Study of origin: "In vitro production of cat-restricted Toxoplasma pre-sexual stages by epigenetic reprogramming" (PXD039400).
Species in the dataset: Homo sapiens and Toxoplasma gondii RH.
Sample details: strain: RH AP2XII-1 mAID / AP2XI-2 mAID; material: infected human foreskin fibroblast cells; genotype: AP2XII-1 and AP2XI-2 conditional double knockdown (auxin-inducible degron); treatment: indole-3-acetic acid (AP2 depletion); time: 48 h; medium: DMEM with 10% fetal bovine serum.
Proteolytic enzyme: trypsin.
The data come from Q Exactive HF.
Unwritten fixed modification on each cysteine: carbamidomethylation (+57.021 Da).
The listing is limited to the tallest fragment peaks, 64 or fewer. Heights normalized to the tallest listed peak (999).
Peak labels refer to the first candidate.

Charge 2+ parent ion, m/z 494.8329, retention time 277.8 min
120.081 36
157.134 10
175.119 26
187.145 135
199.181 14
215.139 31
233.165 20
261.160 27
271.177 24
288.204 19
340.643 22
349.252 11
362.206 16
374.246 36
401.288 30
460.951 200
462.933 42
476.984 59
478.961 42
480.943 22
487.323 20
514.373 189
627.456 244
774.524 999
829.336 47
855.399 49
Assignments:
120.08,immonium F
175.12,y1
187.15,a2
215.14,b2
233.17,internal LF-CO
261.16,internal LF
271.18,y2-NH3
288.20,y2
362.21,b3
374.25,internal LFL
401.29,y3
514.37,y4
627.46,y5
774.52,y6
Top hit: TLFLLILR, very strong
Modifications: none | Chemical formula: C49H85N11O10 | Species: Toxoplasma gondii